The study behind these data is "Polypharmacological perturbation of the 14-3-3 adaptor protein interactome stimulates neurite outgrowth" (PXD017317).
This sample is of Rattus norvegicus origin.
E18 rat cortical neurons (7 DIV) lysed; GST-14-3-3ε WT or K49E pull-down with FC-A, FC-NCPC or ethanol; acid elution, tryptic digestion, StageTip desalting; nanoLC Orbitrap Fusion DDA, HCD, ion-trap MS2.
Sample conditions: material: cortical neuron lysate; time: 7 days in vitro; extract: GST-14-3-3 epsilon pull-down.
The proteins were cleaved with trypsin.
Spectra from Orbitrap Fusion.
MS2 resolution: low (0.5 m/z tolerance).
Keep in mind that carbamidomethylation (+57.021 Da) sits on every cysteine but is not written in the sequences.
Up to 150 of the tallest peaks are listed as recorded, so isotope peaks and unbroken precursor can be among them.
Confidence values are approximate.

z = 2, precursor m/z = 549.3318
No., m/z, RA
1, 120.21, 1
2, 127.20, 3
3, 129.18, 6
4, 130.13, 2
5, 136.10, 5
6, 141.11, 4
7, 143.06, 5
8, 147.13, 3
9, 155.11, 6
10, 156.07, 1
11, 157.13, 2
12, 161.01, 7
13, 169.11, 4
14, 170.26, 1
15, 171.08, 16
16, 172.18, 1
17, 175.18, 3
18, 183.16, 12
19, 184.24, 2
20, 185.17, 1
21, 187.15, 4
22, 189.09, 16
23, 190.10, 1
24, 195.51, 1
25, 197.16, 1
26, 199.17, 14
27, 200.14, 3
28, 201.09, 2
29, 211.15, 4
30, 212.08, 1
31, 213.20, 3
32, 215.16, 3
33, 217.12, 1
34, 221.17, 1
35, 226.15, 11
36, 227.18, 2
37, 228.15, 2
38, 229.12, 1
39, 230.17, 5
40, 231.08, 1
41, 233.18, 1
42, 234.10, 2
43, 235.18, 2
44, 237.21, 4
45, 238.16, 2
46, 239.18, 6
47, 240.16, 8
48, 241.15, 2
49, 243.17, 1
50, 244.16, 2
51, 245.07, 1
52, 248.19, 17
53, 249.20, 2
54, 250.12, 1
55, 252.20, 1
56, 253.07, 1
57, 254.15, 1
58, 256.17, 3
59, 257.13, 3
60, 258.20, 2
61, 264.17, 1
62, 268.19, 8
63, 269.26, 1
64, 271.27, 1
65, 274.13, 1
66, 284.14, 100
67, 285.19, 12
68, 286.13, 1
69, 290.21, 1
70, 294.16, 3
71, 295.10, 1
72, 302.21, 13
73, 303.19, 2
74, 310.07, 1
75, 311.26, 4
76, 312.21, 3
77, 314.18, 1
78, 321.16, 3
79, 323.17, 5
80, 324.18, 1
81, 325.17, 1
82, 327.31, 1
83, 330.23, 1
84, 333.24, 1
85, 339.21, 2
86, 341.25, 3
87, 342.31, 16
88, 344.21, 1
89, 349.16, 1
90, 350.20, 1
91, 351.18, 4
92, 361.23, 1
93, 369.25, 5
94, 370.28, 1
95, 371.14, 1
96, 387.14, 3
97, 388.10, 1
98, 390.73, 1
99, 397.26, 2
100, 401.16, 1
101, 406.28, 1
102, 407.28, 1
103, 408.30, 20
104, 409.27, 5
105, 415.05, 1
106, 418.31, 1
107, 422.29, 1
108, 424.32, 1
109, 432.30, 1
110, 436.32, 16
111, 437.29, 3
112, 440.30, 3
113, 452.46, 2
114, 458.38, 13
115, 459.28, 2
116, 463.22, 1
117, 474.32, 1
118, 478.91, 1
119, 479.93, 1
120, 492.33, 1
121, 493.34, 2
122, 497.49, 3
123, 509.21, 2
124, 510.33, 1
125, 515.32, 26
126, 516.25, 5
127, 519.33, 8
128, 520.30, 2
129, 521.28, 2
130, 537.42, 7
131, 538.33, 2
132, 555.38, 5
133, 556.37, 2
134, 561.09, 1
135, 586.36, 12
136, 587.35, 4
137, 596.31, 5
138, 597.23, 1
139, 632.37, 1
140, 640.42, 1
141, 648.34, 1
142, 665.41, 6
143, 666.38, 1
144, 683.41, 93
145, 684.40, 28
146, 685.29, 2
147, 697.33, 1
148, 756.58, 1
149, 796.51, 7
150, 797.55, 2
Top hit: STLIPAGPITK (secure)
Modified residues: none; Theoretical neutral mass: 1096.6492 Da; Explained intensity: 54%; From protein: Family with sequence similarity 117, member B (Fam117b, F1M8D5); Protein positions: 321-331; Taxon: Rattus norvegicus; Order not shown by the fragments: S1-T2, P8-I9
Annotated peaks:
| m/z | ion |
|---|---|
| 284.14 | b3-H2O |
| 683.41 | y7 |
| 684.40 | y7 isotope |
| 515.32 | y5 |
| 248.19 | y2 |
| 171.08 | b2-H2O |
| 342.31 | y7^2 |
| 189.09 | b2 |
| 458.38 | y4 |
| 302.21 | b3 |
| 586.36 | y6 |
| 161.01 | a2 |
| 796.51 | y8 |
| 665.41 | y7-H2O |
| 516.25 | y5 isotope |
| 230.17 | y2-H2O |
| 555.38 | a6 |
| 587.35 | y6 isotope |
| 440.30 | y4-H2O |
| 147.13 | y1 |
| 797.55 | y8 isotope |
| 459.28 | y4 isotope |
| 666.38 | y7-H2O isotope |